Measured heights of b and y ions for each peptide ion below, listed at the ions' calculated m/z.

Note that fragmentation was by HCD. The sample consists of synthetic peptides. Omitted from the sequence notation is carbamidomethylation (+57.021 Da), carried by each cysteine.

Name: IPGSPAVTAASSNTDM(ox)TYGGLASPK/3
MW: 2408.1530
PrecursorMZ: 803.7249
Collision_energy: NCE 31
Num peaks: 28
147.113 999 y1
211.144 221 b2
244.166 760 y2
268.166 200 b3
331.198 621 y3
355.198 215 b4
402.235 174 y4
523.287 134 b6
572.340 66 y6
622.356 202 b7
628.795 113 y12(2+)
629.362 697 y7
685.816 49 y13(2+)
723.404 136 b8
729.332 57 y14(2+)
792.425 474 y8
794.441 281 b9
865.478 225 b10
893.473 352 y9
952.510 49 b11
979.462 33 y20(2+)
1027.989 211 y21(2+)
1148.542 28 y24(2+)
1153.585 175 b13
1155.535 201 y11
1256.583 22 y12
1369.659 45 b15
1457.658 41 y14

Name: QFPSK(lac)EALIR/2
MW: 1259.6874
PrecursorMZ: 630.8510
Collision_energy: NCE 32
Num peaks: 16
175.119 506 y1
276.134 82 b2
288.203 76 y2
301.187 13 y5(2+)
401.245 13 y6(2+)
401.287 33 y3
472.324 124 y4
487.253 3 b8(2+)
493.287 784 y8(2+)
566.822 4 y9(2+)
601.367 226 y5
789.378 3 b6
801.483 173 y6
888.515 136 y7
985.568 999 y8
1132.636 26 y9

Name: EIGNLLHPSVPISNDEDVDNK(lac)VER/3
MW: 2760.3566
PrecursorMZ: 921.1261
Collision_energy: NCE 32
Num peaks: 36
175.119 537 y1
243.134 255 b2
300.155 13 b3
304.162 290 y2
359.198 104 y5(2+)
403.230 211 y3
466.246 14 y7(2+)
523.759 16 y8(2+)
527.282 125 b5
530.793 44 b10(2+)
588.281 24 y9(2+)
603.346 179 y4
640.366 65 b6
679.377 19 b13(2+)
717.389 406 y5
746.332 28 y12(2+)
777.425 357 b7
832.416 999 y6
851.400 168 y14(2+)
858.434 92 b16(2+)
931.484 353 y7
1046.511 676 y8
1060.579 490 b10
1061.506 167 y18(2+)
1174.590 21 y20(2+)
1175.554 131 y9
1229.608 8 b22(2+)
1231.612 32 y21(2+)
1260.122 33 y22(2+)
1270.715 213 b12
1290.581 156 y10
1316.664 19 y23(2+)
1357.747 45 b13
1404.624 150 y11
1491.656 183 y12
1701.793 37 y14

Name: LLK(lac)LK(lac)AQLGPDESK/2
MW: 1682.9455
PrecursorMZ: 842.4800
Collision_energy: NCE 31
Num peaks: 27
147.113 85 y1
227.175 137 b2
234.145 137 y2
363.187 89 y3
373.190 23 y7(2+)
427.292 999 b3
478.214 13 y4
540.376 151 b4
572.796 18 y10(2+)
575.267 360 y5
629.338 3 y11(2+)
632.289 754 y6
661.390 10 b11(2+)
729.396 112 y12(2+)
740.492 78 b5
745.373 299 y7
769.427 1 b13(2+)
785.938 27 y13(2+)
811.529 42 b6
873.431 131 y8
939.587 34 b7
944.468 454 y9
1052.671 21 b8
1109.693 18 b9
1144.584 480 y10
1257.668 377 y11
1457.785 69 y12

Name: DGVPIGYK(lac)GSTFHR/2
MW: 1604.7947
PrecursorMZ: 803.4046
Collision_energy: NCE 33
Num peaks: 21
173.056 150 b2
175.119 497 y1
272.124 277 b3
312.178 155 y2
369.177 160 b4
452.735 97 y7(2+)
459.246 92 y3
534.267 37 y8(2+)
539.282 27 b6
560.294 111 y4
562.778 178 y9(2+)
619.320 122 y10(2+)
647.326 120 y5
667.846 301 y11(2+)
704.347 844 y6
904.464 504 y7
959.483 63 b9
1067.527 318 y8
1124.548 999 y9
1237.632 111 y10
1334.685 307 y11

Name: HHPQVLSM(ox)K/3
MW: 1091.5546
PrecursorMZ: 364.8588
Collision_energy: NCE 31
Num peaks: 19
138.066 74 b2(2+)
147.113 170 y1
186.593 1 b3(2+)
247.636 42 y4(2+)
250.622 452 b4(2+)
275.125 999 b2
294.148 85 y2
300.156 94 b5(2+)
356.698 47 b6(2+)
372.178 6 b3
381.180 355 y3
400.214 26 b7(2+)
409.726 203 y7(2+)
494.264 264 y4
500.236 327 b4
593.333 197 y5
599.305 133 b5
712.389 17 b6
721.391 37 y6

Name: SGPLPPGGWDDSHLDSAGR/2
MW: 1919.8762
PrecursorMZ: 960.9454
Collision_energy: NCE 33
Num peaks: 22
175.119 79 y1
232.140 22 y2
242.114 260 b3
303.178 14 y3
355.198 30 b4
390.210 125 y4
452.250 23 b5
505.237 38 y5
536.736 17 y10(2+)
618.321 35 y6
686.797 36 y13(2+)
735.324 240 y14(2+)
755.379 36 y7
783.850 999 y15(2+)
842.411 150 y8
957.438 73 y9
1072.465 34 y10
1258.545 16 y11
1315.566 30 y12
1372.588 108 y13
1469.640 206 y14
1566.693 271 y15

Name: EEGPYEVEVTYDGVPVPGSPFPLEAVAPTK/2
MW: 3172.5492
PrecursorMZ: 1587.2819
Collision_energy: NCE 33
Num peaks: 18
147.113 70 y1
345.213 255 y3
416.250 217 y4
515.319 72 y5
576.230 80 b5
586.356 117 y6
705.273 156 b6
715.398 80 y7
755.419 52 y15(2+)
804.341 243 b7
925.535 371 y9
933.384 212 b8
1032.452 132 b9
1169.656 296 y11
1256.688 96 y12
1410.763 999 y14
1606.884 828 y16
1762.974 85 y18